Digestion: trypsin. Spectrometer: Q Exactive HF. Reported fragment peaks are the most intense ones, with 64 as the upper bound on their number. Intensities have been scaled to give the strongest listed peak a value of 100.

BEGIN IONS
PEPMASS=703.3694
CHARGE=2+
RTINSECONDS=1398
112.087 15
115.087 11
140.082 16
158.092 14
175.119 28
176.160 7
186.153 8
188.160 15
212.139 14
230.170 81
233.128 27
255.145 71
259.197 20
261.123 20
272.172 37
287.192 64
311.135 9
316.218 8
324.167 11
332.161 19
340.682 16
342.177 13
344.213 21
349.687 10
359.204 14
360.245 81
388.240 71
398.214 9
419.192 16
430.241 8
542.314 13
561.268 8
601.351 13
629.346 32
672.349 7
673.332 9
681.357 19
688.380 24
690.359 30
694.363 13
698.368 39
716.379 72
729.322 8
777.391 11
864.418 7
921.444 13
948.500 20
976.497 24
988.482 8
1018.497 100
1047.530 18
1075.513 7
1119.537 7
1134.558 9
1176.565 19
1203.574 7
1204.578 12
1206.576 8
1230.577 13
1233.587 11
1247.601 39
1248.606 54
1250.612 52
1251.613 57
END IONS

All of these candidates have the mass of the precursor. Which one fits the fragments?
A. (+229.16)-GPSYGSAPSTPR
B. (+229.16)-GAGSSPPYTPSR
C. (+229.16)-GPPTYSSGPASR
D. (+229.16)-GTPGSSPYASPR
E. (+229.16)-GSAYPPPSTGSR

D

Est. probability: 99%
Annotation: y1 = 175.119 | y2 = 272.172 | y3 = 359.204 | y4 = 430.241 | y6 = 690.359 | y7 = 777.391 | y8 = 864.418 | y9 = 921.444 | y10 = 1018.497 | y11 = 1119.537 | b1 = 287.192 | b2 = 388.240 | b4 = 542.314 | b5 = 629.346 | b6 = 716.379 | b8 = 976.497 | b9 = 1047.530 | b10 = 1134.558 | y1-NH3 = 158.092 | y2-NH3 = 255.145 | y3-NH3 = 342.177 | y6-H2O = 672.349 | y6-NH3 = 673.332 | b6-H2O = 698.368 | a1 = 259.197 | a2 = 360.245 | a5 = 601.351 | a6 = 688.380 | a8 = 948.500 | precursor-H2O++ = 694.363 | internal-PY-CO = 233.128 | internal-PY = 261.123 | internal-PYA = 332.161 | internal-SPYA = 419.192 | immonium R-NH3 = 112.087 | intact tag = 230.170